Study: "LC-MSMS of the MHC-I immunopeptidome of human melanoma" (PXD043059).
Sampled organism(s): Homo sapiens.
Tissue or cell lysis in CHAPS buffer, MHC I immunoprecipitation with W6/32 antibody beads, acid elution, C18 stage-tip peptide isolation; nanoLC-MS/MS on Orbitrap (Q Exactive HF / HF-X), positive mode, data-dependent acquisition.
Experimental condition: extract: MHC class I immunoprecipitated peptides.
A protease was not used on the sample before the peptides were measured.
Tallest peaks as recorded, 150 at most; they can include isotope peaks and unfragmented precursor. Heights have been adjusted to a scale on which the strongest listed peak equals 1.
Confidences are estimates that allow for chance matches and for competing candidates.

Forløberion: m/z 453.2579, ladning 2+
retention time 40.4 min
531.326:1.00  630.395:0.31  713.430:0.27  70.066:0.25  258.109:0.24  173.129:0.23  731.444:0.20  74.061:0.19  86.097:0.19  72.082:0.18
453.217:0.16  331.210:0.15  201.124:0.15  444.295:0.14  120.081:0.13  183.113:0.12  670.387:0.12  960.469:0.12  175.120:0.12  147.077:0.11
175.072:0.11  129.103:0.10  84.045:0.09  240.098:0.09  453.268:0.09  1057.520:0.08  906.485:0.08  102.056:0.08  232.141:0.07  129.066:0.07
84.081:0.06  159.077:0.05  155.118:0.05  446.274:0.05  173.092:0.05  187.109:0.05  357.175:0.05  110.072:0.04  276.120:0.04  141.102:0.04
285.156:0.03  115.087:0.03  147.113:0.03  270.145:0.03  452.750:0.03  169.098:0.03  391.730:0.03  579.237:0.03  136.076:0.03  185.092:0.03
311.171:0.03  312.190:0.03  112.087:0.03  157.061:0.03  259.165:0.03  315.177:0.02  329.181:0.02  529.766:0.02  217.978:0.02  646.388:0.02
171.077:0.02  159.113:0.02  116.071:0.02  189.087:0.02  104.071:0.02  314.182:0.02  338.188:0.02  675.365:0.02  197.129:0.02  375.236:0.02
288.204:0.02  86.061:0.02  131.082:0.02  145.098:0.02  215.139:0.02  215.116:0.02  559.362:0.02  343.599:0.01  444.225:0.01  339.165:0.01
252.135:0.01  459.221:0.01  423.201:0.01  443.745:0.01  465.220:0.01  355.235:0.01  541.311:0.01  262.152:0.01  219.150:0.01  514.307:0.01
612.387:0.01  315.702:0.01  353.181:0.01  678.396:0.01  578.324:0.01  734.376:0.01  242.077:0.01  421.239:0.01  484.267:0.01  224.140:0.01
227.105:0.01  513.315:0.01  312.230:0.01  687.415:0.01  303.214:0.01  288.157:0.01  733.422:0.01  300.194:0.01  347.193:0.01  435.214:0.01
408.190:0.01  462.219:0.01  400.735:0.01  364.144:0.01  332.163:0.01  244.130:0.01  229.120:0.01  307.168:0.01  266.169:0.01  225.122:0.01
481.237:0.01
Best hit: SSTVSIVGR
Match confidence: near certain, 99%
Next best: n/a
Elemental formula: C37H68N12O14; Theoretical neutral mass: 904.4978 Da; Intensity explained: 59%; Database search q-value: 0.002; Taxon: Homo sapiens; Observed mass: 904.501 Da; Residues the ladder does not order: none
Peak annotations:
imm V: 72.082
imm T: 74.061
imm L/I: 86.097
imm R-NH3: 112.087
a2: 147.077
b2-H2O: 157.061
internal-VS-CO: 159.113
internal-VS-H2O: 169.098
internal-ST-H2O: 171.077
internal-TV-CO: 173.129
b2: 175.072
y1: 175.120
internal-TV-H2O: 183.113
internal-VS: 187.109
internal-ST: 189.087
internal-TV: 201.124
y2-NH3: 215.116
y2: 232.141
b3-H2O: 258.109
y5^2: 266.169
internal-STV-H2O: 270.145
b3: 276.120
internal-STV: 288.157
internal-VSI: 300.194
y3-NH3: 314.182
y6^2: 315.702
y3: 331.210
b4-H2O: 357.175
y8-H2O^2: 400.735
y4: 444.295
b5: 462.219
y5-H2O: 513.315
y5: 531.326
y6-H2O: 612.387
y6: 630.395
y7-H2O: 713.430
y7: 731.444